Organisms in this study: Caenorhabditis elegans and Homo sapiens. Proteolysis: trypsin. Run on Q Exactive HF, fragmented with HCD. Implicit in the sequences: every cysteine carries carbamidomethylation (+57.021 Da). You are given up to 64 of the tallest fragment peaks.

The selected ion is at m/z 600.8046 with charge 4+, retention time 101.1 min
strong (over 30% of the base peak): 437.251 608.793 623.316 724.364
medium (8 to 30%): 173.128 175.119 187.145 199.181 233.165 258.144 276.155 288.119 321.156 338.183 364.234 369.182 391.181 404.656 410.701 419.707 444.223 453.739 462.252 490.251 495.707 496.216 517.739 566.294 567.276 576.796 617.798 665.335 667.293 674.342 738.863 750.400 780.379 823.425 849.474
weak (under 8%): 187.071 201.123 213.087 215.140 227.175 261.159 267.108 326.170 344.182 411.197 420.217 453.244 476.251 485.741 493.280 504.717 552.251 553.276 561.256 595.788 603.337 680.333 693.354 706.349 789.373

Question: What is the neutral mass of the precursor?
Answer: The expression (m/z − 1.00728) × 4 evaluates to 2399.189 Da.

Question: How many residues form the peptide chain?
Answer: It has 21 residues.

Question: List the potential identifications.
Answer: ILHEAEGHM[Oxidation]VTLETVTGEVYR, high, 99%

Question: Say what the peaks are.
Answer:
  175.119 y1
  338.183 y2
  437.251 y3
  566.294 y4
  623.316 y5
  724.364 y6
  823.425 y7
  227.175 b2
  364.234 b3
  493.280 b4
  693.354 b6
  444.223 b8++
  517.739 b9++
  567.276 b10++
  617.798 b11++
  674.342 b12++
  738.863 b13++
  321.156 y2-NH3
  706.349 y6-H2O
  453.739 y8-H2O++
  608.793 b11-H2O++
  665.335 b12-H2O++
  780.379 b14-H2O++
  199.181 a2
  173.128 int. VT-CO
  187.071 int. EG
  187.145 int. TL-CO
  201.123 int. VT
  215.140 int. TL
  258.144 int. VTG
  267.108 int. HE
  288.119 int. TGE
  326.170 int. TLE-H2O
  344.182 int. TLE

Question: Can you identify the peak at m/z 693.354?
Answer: The identity of the m/z 693.354 peak is b6: the first 6 residues (ILHEAE), charge 1+.

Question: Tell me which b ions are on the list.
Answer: b2, b3, b4, b6, b8, b9, b10, b11, b12 and b13.